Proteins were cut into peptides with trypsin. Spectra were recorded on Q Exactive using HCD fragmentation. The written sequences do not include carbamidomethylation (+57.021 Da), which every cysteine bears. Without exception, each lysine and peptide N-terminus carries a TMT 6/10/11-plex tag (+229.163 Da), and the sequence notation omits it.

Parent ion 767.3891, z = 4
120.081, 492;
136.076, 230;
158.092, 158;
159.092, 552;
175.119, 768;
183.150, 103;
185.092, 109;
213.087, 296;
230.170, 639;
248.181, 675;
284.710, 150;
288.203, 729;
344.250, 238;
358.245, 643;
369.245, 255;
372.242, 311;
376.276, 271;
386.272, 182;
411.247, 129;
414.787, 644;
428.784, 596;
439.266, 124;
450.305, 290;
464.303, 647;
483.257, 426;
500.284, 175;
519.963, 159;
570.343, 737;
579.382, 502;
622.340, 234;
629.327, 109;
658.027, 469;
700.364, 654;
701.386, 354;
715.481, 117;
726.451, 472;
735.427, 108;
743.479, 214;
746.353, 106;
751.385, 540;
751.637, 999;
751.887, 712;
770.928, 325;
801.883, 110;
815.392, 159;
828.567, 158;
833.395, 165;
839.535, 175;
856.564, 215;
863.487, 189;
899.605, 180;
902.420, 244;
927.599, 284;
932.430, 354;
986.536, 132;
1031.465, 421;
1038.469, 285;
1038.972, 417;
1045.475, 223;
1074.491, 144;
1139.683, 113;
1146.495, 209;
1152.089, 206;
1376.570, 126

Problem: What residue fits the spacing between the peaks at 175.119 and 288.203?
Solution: The gap amounts to 113.084; the matching residue is leucine or isoleucine (L/I) at residue mass 113.084.

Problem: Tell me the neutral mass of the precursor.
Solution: 3065.527 Da, found by subtracting 1.00728 from the m/z and multiplying the difference by 4.

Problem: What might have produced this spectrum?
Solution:
* RPLFLAPDFDRWLDESDAEM(ox)ELR: 90%

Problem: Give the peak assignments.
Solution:
ion	m/z
immonium F	120.081
y1-NH3	158.092
immonium W	159.092
y1	175.119
internal PD-CO	185.092
internal PD	213.087
intact tag	230.170
y2	288.203
b4++	372.242
b1	386.272
b5++	428.784
b6++	464.303
y4-CH4SO	500.284
b11+++	519.963
b8++	570.343
b3-NH3	579.382
y5-CH4SO	629.327
b14+++	658.027
y6-CH4SO	700.364
b10++	701.386
a4	715.481
b4-NH3	726.451
b4	743.479
y6-H2O	746.353
p-CH4SO++++	751.385
p-CH4SO++++ isotope	751.637
p-CH4SO++++ 2nd isotope	751.887
b11-NH3++	770.928
y7-CH4SO	815.392
a5	828.567
b5-NH3	839.535
b5	856.564
a6	899.605
y8-CH4SO	902.420
b6	927.599
b14++	986.536
y9-CH4SO	1031.465
b8	1139.683
y10-CH4SO	1146.495
b17++	1152.089

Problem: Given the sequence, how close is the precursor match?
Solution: The m/z should be 767.3853 in theory, so the error is +5.0 ppm.

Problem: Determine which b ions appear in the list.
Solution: b1, b4, b5, b6, b8, b10, b11, b14 and b17.